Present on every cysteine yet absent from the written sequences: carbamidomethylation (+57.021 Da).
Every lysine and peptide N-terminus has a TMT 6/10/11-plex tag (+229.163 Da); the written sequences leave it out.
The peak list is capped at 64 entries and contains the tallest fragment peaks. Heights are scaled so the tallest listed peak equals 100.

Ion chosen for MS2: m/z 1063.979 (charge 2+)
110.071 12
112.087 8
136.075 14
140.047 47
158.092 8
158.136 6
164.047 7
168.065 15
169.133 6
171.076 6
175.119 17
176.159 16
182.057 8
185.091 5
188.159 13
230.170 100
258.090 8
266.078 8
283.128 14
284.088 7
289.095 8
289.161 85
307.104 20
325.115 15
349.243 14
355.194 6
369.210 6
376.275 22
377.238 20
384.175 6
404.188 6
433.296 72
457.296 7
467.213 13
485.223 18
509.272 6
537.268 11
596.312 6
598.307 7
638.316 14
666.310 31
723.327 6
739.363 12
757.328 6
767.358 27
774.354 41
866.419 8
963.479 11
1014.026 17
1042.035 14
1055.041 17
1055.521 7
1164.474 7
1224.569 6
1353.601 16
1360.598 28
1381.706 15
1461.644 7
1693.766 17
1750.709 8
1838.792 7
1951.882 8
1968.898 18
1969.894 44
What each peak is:
m/z 175.119: y1
m/z 289.161: y3
m/z 404.188: y4
m/z 774.354: y7
m/z 1164.474: y10
m/z 1360.598: y12
m/z 1461.644: y13
m/z 1750.709: y15
m/z 377.238: b1
m/z 537.268: b2
m/z 666.310: b3
m/z 767.358: b4
m/z 963.479: b6
m/z 1353.601: b9
m/z 1838.792: b13
m/z 158.092: y1-NH3
m/z 757.328: y7-NH3
m/z 349.243: a1
m/z 509.272: a2
m/z 638.316: a3
m/z 739.363: a4
m/z 112.087: Imm-R-NH3
m/z 230.170: whole tag
Assignment: FCETPVCTEPCLN[+0.9840]GGR [confident]
Matched intensity: 46%; Backbone bonds with an ion: 9 of 15; From protein: EGF-like domain-containing protein (NEMVEDRAFT_v1g24372, A7SBY7); Species: Nematostella vectensis; Observed mass: 2125.943 Da; Order taken from the database: P5-V6, C7-E9, P10-L12

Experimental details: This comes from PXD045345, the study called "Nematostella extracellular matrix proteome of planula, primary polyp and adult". The biological material was derived from Nematostella vectensis. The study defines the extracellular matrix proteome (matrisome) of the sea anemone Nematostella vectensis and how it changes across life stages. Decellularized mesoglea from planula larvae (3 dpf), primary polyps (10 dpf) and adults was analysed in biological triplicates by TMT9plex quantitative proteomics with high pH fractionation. The sample: material: decellularized mesoglea (extracellular matrix). Digestion was done with trypsin. Instrument: Q Exactive.